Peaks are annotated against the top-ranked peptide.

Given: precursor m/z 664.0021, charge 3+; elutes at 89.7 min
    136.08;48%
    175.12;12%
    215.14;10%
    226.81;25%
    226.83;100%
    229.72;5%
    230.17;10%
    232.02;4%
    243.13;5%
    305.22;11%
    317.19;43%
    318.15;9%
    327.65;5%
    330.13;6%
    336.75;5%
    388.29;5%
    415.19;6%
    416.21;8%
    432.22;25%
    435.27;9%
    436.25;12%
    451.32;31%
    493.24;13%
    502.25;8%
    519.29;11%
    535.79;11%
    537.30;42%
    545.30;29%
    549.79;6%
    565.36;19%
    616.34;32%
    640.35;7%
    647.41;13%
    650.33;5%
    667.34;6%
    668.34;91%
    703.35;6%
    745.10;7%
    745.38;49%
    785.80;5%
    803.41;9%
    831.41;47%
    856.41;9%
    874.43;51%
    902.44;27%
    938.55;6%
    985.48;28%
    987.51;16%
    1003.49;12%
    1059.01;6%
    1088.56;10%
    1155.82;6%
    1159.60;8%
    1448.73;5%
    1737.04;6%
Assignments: 175.12 [y1 +R]; 317.19 [y3 +AA]; 432.22 [y4 +D]; 545.30 [y5 +I]; 616.34 [y6 +A]; 745.38 [y7 +E]; 874.43 [y8 +E]; 987.51 [y9 +L]; 1088.56 [y10 +T]; 1159.60 [y11 +A]; 436.25 [b1 +[TMTpro]-M]; 537.30 [b2 +T]; 668.34 [b3 +M]; 831.41 [b4 +Y]; 902.44 [b5 +A]; 1003.49 [b6 +T]; 415.19 [y4-NH3]; 856.41 [y8-H2O]; 519.29 [b2-H2O]; 650.33 [b3-H2O]; 985.48 [b6-H2O]; 640.35 [a3]; 803.41 [a4]; 215.14 [int(TL)]; 243.13 [int(LE)]; 330.13 [int(EEA)]; 136.08 [imm Y]; 305.22 [tag ion]
Candidate: [TMTpro]-MTMYATLEEAIDAAR [99%]
Modifications: a TMTpro tag on the N-terminus; Monoisotopic mass: 1988.9872 Da; Error: -1.4 ppm; Cleavages seen: 13 of 14; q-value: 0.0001; Precursor neutral mass: 1988.984 Da

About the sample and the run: The protein sample was treated with trypsin for digestion. MS instrument: Orbitrap Fusion Lumos.